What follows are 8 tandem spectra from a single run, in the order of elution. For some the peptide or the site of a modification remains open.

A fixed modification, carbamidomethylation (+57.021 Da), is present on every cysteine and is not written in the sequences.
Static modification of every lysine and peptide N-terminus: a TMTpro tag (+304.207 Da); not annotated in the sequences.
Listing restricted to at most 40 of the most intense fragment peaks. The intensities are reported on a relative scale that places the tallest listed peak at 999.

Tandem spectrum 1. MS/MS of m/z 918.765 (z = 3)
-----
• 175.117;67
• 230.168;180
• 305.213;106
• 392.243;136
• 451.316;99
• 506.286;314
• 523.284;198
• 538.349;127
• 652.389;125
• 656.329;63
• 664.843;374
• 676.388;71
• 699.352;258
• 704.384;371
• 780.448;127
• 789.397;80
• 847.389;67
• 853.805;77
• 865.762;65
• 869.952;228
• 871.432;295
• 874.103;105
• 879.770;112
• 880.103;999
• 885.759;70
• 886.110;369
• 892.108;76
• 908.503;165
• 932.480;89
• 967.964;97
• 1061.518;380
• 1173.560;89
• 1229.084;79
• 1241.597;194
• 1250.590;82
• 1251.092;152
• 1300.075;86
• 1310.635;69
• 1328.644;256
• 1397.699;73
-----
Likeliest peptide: SNPTPMEPTS[+79.9663]PGEHQQNSK
Assignment confidence: 98%
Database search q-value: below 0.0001
Protein: Protein FAM193A (FAM193A, P78312)
Position in protein: 1120-1138
Observed mass: 2753.273 Da
Order not fixed by the main ion series: P3-T4, P5-M6, P8-S10, P11-E13
Ions assigned: 1061.518 b7 | 664.843 y9^2 | 704.384 b4 | 886.110 prec-H3PO4^3 | 506.286 b2 | 699.352 y10-H3PO4^2 | 1328.644 b10-H3PO4 | 523.284 y6^2 | 1241.597 b9-H2O | 908.503 y5 | 392.243 b1 | 780.448 y4 | 538.349 y2 | 652.389 y3 | 305.213 cleaved tag | 451.316 y1 | 932.480 b6 | 1397.699 y10-H3PO4 | 676.388 a4 | 847.389 y12^2 | 656.329 y9-NH3^2

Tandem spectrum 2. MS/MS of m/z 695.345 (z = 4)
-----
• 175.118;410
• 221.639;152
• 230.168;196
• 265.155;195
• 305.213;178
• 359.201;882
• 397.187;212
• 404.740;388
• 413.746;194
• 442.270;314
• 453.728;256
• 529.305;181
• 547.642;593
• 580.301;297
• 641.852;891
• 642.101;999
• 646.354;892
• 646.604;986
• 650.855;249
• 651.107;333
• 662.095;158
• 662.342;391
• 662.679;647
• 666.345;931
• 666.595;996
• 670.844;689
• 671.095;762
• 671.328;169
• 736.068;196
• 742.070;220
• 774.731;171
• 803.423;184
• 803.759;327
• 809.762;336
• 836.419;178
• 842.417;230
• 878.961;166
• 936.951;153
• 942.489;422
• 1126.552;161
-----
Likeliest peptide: HSLSGSS[+79.9663]PGMKDIPRT[+79.9663]PSR
Assignment confidence: 45%
Alternatives: HSLS[+79.9663]GSSPGMKDIPRT[+79.9663]PSR, probability 25%; HSLSGS[+79.9663]SPGMKDIPRT[+79.9663]PSR, probability 15%
Positional isomers that this scan does not fully resolve.
Observed mass: 2777.351 Da
Ions assigned, taking the likeliest candidate: 359.201 y3 | 671.095 prec-H3PO4^4 isotope | 670.844 prec-H3PO4^4 | 942.489 b7-H3PO4 | 175.118 y1 | 404.740 y7-H3PO4^2 | 442.270 b1 | 580.301 y12^3 | 453.728 y7^2 | 397.187 y6^2 | 265.155 b2^2 | 529.305 b2 | 305.213 cleaved tag | 936.951 b12^2 | 221.639 b1^2

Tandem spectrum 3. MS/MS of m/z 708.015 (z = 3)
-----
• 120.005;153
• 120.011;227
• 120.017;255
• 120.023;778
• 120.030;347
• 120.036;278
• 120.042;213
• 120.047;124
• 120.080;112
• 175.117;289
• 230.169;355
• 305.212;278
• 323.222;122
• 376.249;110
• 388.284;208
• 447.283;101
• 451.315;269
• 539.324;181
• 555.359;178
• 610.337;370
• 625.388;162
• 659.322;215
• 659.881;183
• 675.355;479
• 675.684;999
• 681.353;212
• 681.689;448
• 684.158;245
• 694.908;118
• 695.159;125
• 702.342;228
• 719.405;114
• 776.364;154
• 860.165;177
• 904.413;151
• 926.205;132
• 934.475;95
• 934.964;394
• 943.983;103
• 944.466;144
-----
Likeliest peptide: ARSY[+79.9663]GSLVQSACSPVR
Assignment confidence: 40%
Alternatives: ARSYGS[+79.9663]LVQSACSPVR, probability 20%; ARSYGSLVQSACS[+79.9663]PVR, probability 10%; ARSYGSLVQS[+79.9663]ACSPVR, probability 10%
Positional isomers that this scan does not fully resolve.
Observed mass: 2121.023 Da
Ions assigned, taking the likeliest candidate: 675.684 prec-H3PO4^3 isotope | 675.355 prec-H3PO4^3 | 175.117 y1 | 305.212 cleaved tag | 702.342 prec-NH3^3 | 776.364 y7 | 904.413 y8 | 376.249 b1

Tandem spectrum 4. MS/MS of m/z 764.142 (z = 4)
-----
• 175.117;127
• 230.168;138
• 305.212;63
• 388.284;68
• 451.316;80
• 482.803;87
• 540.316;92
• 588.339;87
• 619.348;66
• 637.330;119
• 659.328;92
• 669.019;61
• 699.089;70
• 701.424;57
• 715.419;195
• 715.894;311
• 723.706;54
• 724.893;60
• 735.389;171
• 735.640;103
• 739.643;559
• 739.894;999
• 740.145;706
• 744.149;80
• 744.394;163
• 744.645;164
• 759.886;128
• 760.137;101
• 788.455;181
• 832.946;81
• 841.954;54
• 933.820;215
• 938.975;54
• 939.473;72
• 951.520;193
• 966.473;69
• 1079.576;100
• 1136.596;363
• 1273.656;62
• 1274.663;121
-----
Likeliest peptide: KS[+79.9663]ASDASISSGTHGQYSILQTAR
Assignment confidence: 60%
Alternatives: KSAS[+79.9663]DASISSGTHGQYSILQTAR, probability 40%
Positional isomers that this scan does not fully resolve.
Protein: Synaptojanin-2 (SYNJ2, O15056)
Position in protein: 1121-1143
Observed mass: 3052.539 Da
Ions assigned, taking the likeliest candidate: 739.894 prec-H3PO4^4 isotope | 740.145 prec-H3PO4^4 2nd isotope | 739.643 prec-H3PO4^4 | 1136.596 y10 | 951.520 y8 | 788.455 y7 | 759.886 y14^2 | 175.117 y1 | 637.330 y11^2 | 1079.576 y9 | 540.316 b5-H3PO4^2 | 659.328 b7-H2O^2 | 588.339 y5 | 482.803 b4-H3PO4^2 | 939.473 y18^2 isotope | 619.348 b7-H3PO4^2 | 305.212 cleaved tag | 1273.656 y11 | 701.424 y6 | 938.975 y18^2 | 841.954 b12-H3PO4^2

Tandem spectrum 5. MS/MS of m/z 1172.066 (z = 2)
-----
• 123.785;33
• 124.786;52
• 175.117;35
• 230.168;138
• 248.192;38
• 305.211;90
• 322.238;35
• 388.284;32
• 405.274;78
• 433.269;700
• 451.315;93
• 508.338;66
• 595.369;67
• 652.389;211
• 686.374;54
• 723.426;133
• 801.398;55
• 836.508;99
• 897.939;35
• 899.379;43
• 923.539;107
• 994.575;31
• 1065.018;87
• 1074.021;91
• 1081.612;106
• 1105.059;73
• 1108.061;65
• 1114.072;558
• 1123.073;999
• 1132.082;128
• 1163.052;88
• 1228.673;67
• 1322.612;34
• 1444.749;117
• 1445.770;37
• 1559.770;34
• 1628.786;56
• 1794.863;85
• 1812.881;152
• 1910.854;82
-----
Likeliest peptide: QPSS[+79.9663]DSEFSASLAGSGK
Assignment confidence: 80%
Alternatives: QPS[+79.9663]SDSEFSASLAGSGK, probability 20%
Positional isomers that this scan does not fully resolve.
Protein: Serine/threonine-protein kinase WNK3 (WNK3, Q9BYP7)
Position in protein: 1468-1484
Observed mass: 2342.117 Da
Ions assigned, taking the likeliest candidate: 1123.073 prec-H3PO4^2 | 433.269 b1 | 652.389 y4 | 1812.881 y16-H3PO4 | 723.426 y5 | 1444.749 y12 | 923.539 y7 | 1081.612 y9 | 836.508 y6 | 451.315 y1 | 305.211 cleaved tag | 1163.052 prec-H2O^2 | 1910.854 y16 | 405.274 a1 | 595.369 y3 | 1228.673 y10 | 508.338 y2 | 1628.786 y14-H3PO4 | 801.398 b5-H3PO4 | 686.374 b4-H3PO4 | 899.379 b5 | 1322.612 b10-H3PO4 | 1559.770 y13 | 994.575 y8

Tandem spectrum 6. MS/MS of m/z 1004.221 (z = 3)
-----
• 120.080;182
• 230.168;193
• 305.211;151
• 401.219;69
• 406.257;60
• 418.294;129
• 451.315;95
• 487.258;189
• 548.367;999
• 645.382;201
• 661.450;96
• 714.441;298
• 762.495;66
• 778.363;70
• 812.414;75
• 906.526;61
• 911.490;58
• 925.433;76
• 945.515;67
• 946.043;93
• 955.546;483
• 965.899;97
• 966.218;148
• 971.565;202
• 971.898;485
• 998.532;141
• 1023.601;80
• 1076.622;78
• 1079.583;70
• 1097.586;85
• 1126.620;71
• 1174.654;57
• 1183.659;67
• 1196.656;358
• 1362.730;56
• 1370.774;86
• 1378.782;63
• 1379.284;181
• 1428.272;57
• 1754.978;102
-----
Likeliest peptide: TAS[+79.9663]TDLKQLNQVNFTLPK
Assignment confidence: 60%
Alternatives: TAST[+79.9663]DLKQLNQVNFTLPK, probability 30%
Positional isomers that this scan does not fully resolve.
Protein: Rab11 family-interacting protein 1 (RAB11FIP1, Q6WKZ4)
Position in protein: 278-295
Observed mass: 3009.641 Da
Ions assigned, taking the likeliest candidate: 548.367 y2 | 971.898 prec-H3PO4^3 isotope | 971.565 prec-H3PO4^3 | 120.080 immonium F | 305.211 cleaved tag | 661.450 y3 | 451.315 y1 | 1023.601 y6 | 1126.620 b15-H3PO4^2 | 762.495 y4 | 406.257 b1

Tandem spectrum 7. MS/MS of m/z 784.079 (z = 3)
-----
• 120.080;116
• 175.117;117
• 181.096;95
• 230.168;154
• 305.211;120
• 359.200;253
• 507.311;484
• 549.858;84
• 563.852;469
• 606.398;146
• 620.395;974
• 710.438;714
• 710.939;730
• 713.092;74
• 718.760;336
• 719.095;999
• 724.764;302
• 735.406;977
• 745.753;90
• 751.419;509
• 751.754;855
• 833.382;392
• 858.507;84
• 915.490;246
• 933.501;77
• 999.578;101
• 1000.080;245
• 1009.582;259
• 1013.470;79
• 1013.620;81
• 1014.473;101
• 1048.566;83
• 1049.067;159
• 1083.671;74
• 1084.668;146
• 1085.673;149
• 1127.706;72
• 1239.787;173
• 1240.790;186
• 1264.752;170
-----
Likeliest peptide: KFELLPT[+79.9663]PPLS[+79.9663]PSR
Assignment confidence: 90%
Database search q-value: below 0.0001
Observed mass: 2349.215 Da
Order not fixed by the main ion series: K1-E3, P6-T7, P8-S11, P12-S13
Ions assigned: 735.406 y7-H3PO4 | 620.395 b5^2 | 751.754 prec-H3PO4^3 isotope | 710.939 b7-H3PO4^2 isotope | 710.438 b7-H3PO4^2 | 751.419 prec-H3PO4^3 | 507.311 b3^2 | 563.852 b4^2 | 833.382 y7 | 359.200 y3 | 1240.790 b5 isotope | 1239.787 b5 | 305.211 cleaved tag | 175.117 y1 | 120.080 immonium F | 1013.620 b3 | 1013.470 y9-H3PO4

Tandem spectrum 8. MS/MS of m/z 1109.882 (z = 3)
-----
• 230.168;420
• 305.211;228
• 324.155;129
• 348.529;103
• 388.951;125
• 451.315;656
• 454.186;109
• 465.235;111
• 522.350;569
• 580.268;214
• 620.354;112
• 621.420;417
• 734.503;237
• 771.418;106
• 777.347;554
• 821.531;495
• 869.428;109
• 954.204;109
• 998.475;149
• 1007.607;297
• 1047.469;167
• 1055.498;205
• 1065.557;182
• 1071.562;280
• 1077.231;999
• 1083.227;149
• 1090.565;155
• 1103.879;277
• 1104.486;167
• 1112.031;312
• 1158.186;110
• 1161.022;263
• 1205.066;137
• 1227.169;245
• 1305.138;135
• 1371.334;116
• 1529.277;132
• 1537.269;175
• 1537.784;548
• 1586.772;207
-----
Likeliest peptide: CDAGS[+79.9663]PSKDSAAEENLWSLVAK
Assignment confidence: 98%
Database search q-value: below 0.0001
Protein: Zinc finger BED domain-containing protein 4 (ZBED4, O75132)
Position in protein: 1049-1070
Observed mass: 3326.624 Da
Order not fixed by the main ion series: A3-S5, P6-E14
Ions assigned: 1077.231 prec-H3PO4^3 | 451.315 y1 | 522.350 y2 | 777.347 b5-H3PO4 | 821.531 y5 | 621.420 y3 | 1112.031 b16-H3PO4^2 | 1007.607 y6 | 1103.879 prec-H2O^3 | 1161.022 b16^2 | 1227.169 y17^2 | 734.503 y4 | 305.211 cleaved tag | 580.268 b2 | 1055.498 b15-H3PO4^2 | 1104.486 b15^2 | 1047.469 b14^2 | 998.475 b14-H3PO4^2 | 1205.066 b17-H3PO4^2 | 1305.138 b19-H3PO4^2 | 465.235 b1 | 869.428 b12-H3PO4^2

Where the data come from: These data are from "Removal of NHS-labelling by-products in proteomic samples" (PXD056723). Species in the dataset: Homo sapiens and Bos taurus. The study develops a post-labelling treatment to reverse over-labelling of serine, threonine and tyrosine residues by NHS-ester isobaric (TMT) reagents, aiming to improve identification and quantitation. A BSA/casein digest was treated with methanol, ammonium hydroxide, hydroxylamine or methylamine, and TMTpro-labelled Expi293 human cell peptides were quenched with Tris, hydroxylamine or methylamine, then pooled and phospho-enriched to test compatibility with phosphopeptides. Sample conditions: strain: Expi293; material: cell line tryptic peptides; treatment: pooled quench conditions; extract: phosphopeptide enriched (Zr IMAC); pooled channels: Tris, hydroxylamine, methylamine quench. Proteins were subjected to digestion with trypsin. Data were collected with HCD fragmentation on Orbitrap Ascend.